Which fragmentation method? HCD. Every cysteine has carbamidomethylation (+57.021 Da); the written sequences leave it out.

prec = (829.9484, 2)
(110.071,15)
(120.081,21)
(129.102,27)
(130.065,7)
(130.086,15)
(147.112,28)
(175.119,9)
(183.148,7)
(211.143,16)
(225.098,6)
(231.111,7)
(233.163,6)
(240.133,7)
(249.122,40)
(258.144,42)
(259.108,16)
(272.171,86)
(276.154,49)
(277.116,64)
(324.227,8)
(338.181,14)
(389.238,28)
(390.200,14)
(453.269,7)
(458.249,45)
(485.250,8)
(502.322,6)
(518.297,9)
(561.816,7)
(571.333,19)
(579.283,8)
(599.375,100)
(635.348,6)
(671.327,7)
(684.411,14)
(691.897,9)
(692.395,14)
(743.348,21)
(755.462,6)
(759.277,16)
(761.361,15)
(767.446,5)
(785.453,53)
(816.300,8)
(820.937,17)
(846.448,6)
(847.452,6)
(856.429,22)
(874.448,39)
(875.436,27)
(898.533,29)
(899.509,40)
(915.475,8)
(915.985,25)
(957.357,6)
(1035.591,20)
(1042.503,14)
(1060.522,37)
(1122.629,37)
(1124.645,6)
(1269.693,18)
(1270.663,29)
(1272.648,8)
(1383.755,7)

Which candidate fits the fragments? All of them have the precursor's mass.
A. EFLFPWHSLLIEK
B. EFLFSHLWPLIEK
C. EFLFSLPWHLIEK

Candidate B: EFLFSHLWPLIEK.

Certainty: 99%
Explained peaks: {"599.375": "y5", "277.116": "b2", "785.453": "y6", "276.154": "y2", "258.144": "y2-18", "249.122": "a2", "874.448": "b7", "1060.522": "b8", "1122.629": "y9", "898.533": "y7", "1270.663": "b10", "389.238": "y3", "147.112": "y1", "129.102": "y1-18", "856.429": "b7-18", "743.348": "b6-18", "120.081": "immonium F", "1035.591": "y8", "1269.693": "y10", "820.937": "precursor-18^2+", "211.143": "internal PL", "259.108": "b2-18", "130.086": "y1-17", "110.071": "immonium H", "761.361": "b6", "1042.503": "b8-18", "692.395": "y11^2+ isotope", "338.181": "internal SHL", "390.200": "b3", "518.297": "y8^2+", "691.897": "y11^2+", "579.283": "b9^2+", "485.250": "internal LFSH", "324.227": "internal PLI", "1383.755": "b11", "561.816": "y9^2+", "183.148": "internal PL-28", "453.269": "internal PLIE", "502.322": "y4", "635.348": "y10^2+", "225.098": "internal SH", "846.448": "a7", "767.446": "y6-18"}